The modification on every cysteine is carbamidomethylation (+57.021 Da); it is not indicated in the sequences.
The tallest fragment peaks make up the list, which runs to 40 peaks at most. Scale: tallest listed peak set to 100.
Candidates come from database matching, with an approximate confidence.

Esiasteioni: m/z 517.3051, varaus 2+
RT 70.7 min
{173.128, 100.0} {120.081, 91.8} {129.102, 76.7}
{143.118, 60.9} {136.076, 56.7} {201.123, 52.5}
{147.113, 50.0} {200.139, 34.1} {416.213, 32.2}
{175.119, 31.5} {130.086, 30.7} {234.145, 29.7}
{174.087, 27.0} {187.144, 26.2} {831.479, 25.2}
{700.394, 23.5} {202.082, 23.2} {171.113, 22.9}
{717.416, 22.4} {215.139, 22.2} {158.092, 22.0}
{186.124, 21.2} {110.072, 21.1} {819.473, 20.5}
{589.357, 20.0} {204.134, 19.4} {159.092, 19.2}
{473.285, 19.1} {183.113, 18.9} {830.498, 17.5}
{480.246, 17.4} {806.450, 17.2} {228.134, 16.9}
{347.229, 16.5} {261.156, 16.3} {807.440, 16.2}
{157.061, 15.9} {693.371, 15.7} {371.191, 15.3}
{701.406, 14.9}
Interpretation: LTGQLFLGGK
Probability: 0.90
Molecular formula: C48H80N12O13 | Matched intensity: 33% | Bonds covered: 4 of 9 | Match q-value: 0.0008 | From protein: Uncharacterized protein (GEV33_010743, A0A8J6L5V1) | Position in protein: 559-568 | Stretches of unproven order: L1-T2, G3-L7
Peak identities: imm. F at 120.08 | y1-H2O at 129.10 | y1-NH3 at 130.09 | y1 at 147.11 | y2-H2O at 186.12 | a2 at 187.14 | y2 at 204.13 | b2 at 215.14 | int. LGG at 228.13 | y3 at 261.16 | y8 at 819.47

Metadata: The analysed material came from Tenebrio molitor. Experimental condition: material: ovary; time: 1 days post-eclosion. The proteins underwent trypsin digestion. These are HCD spectra acquired on Q Exactive HF.